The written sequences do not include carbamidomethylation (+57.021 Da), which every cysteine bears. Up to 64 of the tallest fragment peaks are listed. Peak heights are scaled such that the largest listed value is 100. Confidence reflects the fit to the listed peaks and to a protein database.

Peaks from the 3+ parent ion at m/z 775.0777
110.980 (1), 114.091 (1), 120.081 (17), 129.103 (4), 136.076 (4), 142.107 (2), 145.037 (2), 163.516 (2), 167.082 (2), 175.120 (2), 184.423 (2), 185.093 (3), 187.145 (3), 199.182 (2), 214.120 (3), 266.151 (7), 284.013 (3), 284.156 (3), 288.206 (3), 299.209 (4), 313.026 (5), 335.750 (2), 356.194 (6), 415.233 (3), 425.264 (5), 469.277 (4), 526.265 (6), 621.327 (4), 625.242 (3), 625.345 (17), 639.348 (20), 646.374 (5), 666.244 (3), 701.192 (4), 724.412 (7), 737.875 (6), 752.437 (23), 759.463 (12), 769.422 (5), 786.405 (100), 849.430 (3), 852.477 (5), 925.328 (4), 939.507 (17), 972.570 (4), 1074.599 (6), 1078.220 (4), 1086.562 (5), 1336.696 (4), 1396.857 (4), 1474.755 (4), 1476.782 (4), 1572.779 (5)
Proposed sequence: PSVGGQIIPPAGYFSQVAEHIR (very strong)
PTMs: none
Chemical formula: C106H163N29O30
Calculated monoisotopic mass: 2322.2121 Da
Error: -0.3 ppm
Bond coverage: 14 of 21
From protein: 5-phosphohydroxy-L-lysine phospho-lyase (PHYKPL, Q8IUZ5)
Observed mass: 2322.211 Da
Order taken from the database: P1-S2, V3-Q6, P10-G12, A18-E19
Fragment matches:
110.980 1 ?
114.091 1 ?
120.081 17 F immonium
129.103 4 ?
136.076 4 Y immonium
142.107 2 ?
145.037 2 ?
163.516 2 ?
167.082 2 b2-H2O
175.120 2 y1
184.423 2 ?
185.093 3 b2
187.145 3 ?
199.182 2 ?
214.120 3 internal-VGG
266.151 7 b3-H2O
284.013 3 ?
284.156 3 ?
288.206 3 y2
299.209 4 ?
313.026 5 ?
335.750 2 ?
356.194 6 internal-GGQI
415.233 3 ?
425.264 5 y3
469.277 4 ?
526.265 6 b6
621.327 4 ?
625.242 3 ?
625.345 17 y5
639.348 20 b7
646.374 5 ?
666.244 3 ?
701.192 4 ?
724.412 7 y6
737.875 6 y13²⁺
752.437 23 b8
759.463 12 ?
769.422 5 ?
786.405 100 y14²⁺
849.430 3 ?
852.477 5 y7
925.328 4 ?
939.507 17 y8
972.570 4 ?
1074.599 6 b12
1078.220 4 ?
1086.562 5 y9
1336.696 4 ?
1396.857 4 ?
1474.755 4 y13
1476.782 4 ?
1572.779 5 ?

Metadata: The sample analysed here came from Homo sapiens. Fragmentation technique: HCD.